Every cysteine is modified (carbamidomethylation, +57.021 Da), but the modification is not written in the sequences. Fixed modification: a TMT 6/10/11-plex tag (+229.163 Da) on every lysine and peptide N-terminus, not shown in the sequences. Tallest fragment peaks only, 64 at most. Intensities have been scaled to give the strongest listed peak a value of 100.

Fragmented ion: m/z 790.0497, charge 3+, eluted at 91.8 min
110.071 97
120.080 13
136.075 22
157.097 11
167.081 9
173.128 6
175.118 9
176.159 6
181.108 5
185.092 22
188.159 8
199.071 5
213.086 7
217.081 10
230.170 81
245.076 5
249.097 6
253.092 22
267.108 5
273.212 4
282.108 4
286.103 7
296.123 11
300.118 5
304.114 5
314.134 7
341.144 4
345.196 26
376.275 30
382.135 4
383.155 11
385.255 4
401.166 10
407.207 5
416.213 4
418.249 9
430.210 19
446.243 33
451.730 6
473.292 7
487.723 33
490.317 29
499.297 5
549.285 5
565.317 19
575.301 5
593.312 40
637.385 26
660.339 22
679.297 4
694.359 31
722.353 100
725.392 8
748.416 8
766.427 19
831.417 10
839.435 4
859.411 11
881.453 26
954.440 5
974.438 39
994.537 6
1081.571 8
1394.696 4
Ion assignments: 722.35 (b4), 110.07 (H immonium), 230.17 (intact tag), 593.31 (b3), 974.44 (b6), 487.72 (b6++), 446.24 (b2), 694.36 (a4), 376.28 (y1), 490.32 (y2), 637.39 (y3), 345.20 (b1), 881.45 (y5), 185.09 (PS internal), 253.09 (HD internal), 565.32 (a3), 430.21 (b5++), 766.43 (y4), 120.08 (F immonium), 859.41 (b5), 296.12 (PSE-H2O internal), 157.10 (PS-CO internal), 401.17 (PSES internal), 831.42 (a5), 217.08 (SE internal), 418.25 (a2), 167.08 (PS-H2O internal), 748.42 (y4-H2O), 1081.57 (y7), 213.09 (DP internal), 286.10 (SES-H2O internal), 314.13 (PSE internal), 473.29 (y2-NH3), 249.10 (EH-H2O internal), 994.54 (y6), 304.11 (SES internal), 245.08 (DE internal), 267.11 (EH internal), 575.30 (b3-H2O), 199.07 (SE-H2O internal), 300.12 (DPS internal), 382.14 (EHD internal), 282.11 (DPS-H2O internal), 1394.70 (y10)
Ranked matches:
1. DTFEHDPSESIDEFNK, very high, 99%
PTMs: only the fixed ones | Mass error: +0.0 ppm | Matched intensity: 86% | Bond coverage: 13 of 15 | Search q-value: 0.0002 | Protein: Bcl-2-associated transcription factor 1 (BCLAF1, Q9NYF8) | Observed mass: 2367.127 Da | Order not shown by the fragments: P7-E9

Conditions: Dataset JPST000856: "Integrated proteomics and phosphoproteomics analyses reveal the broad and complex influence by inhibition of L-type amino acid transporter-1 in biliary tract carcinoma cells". Taxonomy: Homo sapiens. Sample conditions: strain: KKU-100; material: biliary tract cancer cells; extract: whole proteome. For digestion, trypsin was used. Instrument for these spectra: Q Exactive.